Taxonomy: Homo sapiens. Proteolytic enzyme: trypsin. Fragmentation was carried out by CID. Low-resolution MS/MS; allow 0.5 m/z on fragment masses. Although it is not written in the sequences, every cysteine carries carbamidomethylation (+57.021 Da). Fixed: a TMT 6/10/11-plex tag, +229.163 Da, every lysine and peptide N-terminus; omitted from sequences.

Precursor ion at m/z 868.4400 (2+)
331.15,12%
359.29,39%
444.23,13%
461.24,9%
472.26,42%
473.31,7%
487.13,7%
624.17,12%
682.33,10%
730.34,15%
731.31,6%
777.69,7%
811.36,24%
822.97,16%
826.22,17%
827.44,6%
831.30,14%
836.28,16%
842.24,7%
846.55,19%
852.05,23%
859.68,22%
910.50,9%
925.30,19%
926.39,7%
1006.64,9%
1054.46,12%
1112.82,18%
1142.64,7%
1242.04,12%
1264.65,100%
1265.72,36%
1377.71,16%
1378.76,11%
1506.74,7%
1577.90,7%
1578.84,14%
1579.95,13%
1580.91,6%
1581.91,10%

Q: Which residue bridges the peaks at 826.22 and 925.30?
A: A difference of 99.08 is observed; it matches valine (V), residue mass 99.07.

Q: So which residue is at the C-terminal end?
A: The residue is arginine (R).

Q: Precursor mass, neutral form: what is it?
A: 1734.865 Da, from (m/z − 1.00728) × 2.

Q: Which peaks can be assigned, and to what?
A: 331.15 is a1; 359.29 is b1; 444.23 is a2; 472.26 is b2; 473.31 is b2 13C; 682.33 is b4; 811.36 is b5; 826.22 is y6; 859.68 is prec-H2O 2+; 910.50 is b6; 925.30 is y7; 926.39 is y7 13C; 1054.46 is y8; 1142.64 is b8; 1264.65 is y10; 1265.72 is y10 13C; 1377.71 is y11; 1378.76 is y11 13C

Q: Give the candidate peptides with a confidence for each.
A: ELPIEVTMVCCR
Confidence in the match: 99%

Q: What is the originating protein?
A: Multiple PDZ domain protein (MPDZ, O75970), residues 621 to 632.

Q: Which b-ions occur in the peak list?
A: b1, b2, b4, b5, b6 and b8.

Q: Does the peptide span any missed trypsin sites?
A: The peptide contains none.

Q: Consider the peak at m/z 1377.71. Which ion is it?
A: m/z 1377.71 is identified as y11, representing the last 11 residues (LPIEVTMVCCR), charge 1+.